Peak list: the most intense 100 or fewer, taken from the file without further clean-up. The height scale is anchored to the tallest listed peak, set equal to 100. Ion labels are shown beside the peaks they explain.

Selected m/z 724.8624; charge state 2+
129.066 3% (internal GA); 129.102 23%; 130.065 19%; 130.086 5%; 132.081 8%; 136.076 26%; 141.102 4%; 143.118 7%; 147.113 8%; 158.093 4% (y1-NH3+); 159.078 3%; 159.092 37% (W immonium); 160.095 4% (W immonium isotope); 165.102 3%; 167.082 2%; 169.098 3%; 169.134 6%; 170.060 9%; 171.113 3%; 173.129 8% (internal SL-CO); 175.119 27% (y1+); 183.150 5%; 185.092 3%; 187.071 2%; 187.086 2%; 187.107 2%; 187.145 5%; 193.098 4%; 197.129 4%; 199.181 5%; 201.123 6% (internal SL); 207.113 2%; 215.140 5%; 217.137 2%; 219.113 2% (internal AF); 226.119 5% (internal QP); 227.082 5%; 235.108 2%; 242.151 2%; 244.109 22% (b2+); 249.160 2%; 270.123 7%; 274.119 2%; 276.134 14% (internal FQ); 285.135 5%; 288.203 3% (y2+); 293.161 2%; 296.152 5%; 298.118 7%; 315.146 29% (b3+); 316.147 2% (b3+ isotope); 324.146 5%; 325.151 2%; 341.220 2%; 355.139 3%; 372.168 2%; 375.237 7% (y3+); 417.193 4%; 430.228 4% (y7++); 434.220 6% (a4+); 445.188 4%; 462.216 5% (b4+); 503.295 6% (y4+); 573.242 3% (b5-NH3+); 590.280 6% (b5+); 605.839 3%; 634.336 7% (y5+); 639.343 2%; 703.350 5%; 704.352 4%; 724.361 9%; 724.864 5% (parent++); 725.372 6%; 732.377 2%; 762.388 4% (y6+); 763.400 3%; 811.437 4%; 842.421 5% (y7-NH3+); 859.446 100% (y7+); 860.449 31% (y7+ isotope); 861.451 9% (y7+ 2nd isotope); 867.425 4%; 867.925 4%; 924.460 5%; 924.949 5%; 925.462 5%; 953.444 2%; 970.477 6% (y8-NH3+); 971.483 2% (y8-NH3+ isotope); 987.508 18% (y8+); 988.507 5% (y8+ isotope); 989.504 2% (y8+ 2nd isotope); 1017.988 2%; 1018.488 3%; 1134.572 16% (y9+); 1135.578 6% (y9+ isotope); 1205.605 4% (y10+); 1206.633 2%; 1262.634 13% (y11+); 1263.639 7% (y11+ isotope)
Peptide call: WGAFQPQMQSLR - 99%
Mods: none
Elemental formula: C65H97N19O17S
Mass error: +5.0 ppm
Bonds covered: 11 of 11
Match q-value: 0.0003
Protein's organism: Homo sapiens
Precursor neutral mass: 1447.710 Da
Cleavage: one end was not made by the enzyme

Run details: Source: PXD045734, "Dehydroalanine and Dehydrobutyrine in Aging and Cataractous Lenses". The biological source of the sample is Homo sapiens. Recorded for this sample: material: lens fiber cells; extract: urea-insoluble fraction; lens region: cortex. Digested with trypsin. The mass spectrometer used was Q Exactive, with HCD as the fragmentation method.